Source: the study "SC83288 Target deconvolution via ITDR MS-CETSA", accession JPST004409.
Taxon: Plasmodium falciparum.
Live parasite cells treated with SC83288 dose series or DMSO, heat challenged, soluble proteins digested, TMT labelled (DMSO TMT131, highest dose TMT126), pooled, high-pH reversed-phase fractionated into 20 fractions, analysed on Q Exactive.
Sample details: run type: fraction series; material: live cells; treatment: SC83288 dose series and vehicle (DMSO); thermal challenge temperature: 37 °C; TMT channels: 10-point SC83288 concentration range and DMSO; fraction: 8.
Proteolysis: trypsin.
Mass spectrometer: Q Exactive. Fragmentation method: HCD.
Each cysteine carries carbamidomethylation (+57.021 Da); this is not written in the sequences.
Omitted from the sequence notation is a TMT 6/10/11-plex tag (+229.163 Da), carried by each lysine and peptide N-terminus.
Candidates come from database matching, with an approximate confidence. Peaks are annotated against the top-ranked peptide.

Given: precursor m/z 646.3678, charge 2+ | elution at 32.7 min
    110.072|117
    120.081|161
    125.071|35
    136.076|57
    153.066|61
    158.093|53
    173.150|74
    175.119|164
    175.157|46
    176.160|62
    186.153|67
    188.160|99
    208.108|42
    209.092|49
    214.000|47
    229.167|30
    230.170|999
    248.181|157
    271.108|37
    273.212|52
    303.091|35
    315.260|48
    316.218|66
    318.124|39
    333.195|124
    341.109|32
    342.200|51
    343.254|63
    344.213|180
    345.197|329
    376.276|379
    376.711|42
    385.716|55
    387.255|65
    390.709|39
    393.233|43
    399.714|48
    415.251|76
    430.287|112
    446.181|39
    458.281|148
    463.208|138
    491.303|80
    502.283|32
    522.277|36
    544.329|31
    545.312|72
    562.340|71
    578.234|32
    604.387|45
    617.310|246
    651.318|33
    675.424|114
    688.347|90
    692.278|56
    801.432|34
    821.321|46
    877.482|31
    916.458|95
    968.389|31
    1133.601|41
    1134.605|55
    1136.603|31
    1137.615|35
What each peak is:
230.170: intact tag
376.276: y1+
617.310: b4+
344.213: b1+
675.424: y4+
916.458: b7+
688.347: b5+
491.303: y2+
415.251: b2+
316.218: a1+
387.255: a2+
604.387: y3+
801.432: b6+
502.283: b3+
877.482: y6+
Assignment: NASDALDK
Conf.: confident, 99%
Modified residues: only the fixed ones | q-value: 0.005 | Measured neutral mass: 1290.721 Da